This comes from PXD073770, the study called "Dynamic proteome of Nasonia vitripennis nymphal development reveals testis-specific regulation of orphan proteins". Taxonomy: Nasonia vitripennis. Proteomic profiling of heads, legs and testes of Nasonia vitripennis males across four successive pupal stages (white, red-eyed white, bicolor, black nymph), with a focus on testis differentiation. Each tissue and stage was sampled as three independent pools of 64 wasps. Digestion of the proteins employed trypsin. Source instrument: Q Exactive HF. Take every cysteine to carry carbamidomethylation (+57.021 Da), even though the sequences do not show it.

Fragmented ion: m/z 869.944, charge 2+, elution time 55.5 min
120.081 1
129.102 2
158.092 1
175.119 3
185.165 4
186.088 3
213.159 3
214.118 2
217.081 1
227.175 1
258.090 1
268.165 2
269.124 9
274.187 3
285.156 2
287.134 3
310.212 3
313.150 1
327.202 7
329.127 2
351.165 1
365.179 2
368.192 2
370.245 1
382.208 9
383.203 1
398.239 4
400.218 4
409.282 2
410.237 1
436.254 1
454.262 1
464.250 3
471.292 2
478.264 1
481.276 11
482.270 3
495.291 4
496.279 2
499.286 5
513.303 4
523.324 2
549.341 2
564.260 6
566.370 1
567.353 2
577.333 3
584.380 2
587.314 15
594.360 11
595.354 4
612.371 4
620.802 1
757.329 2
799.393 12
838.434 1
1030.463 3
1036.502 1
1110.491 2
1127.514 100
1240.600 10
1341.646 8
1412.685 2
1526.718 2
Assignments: [(175.119, "y1"), (274.187, "y2"), (587.314, "y5"), (799.393, "y7"), (1030.463, "y9"), (1127.514, "y10"), (564.260, "y10^2"), (1240.600, "y11"), (620.802, "y11^2"), (1341.646, "y12"), (1412.685, "y13"), (1526.718, "y14"), (213.159, "b2"), (327.202, "b3"), (398.239, "b4"), (499.286, "b5"), (612.371, "b6"), (158.092, "y1-17"), (482.270, "y4-18"), (1110.491, "y10-17"), (481.276, "b5-18"), (594.360, "b6-18"), (185.165, "a2"), (370.245, "a4"), (471.292, "a5"), (584.380, "a6"), (186.088, "int. NA"), (214.118, "int. VN"), (258.090, "int. PC"), (269.124, "int. NAT-18"), (285.156, "int. VNA"), (287.134, "int. NAT"), (329.127, "int. PCA"), (400.218, "int. NATL")]
Putative IDs:
1. LVNATLPCAPDSPEVR [99%]
Modified residues: only the fixed ones
Molecular formula: C74H123N21O25S
Theoretical neutral mass: 1737.8720 Da
Matched intensity: 79%
Bonds covered: 10 of 15
Precursor neutral mass: 1737.873 Da
Order taken from the database: L1-V2, C8-A9, P10-D11, S12-E14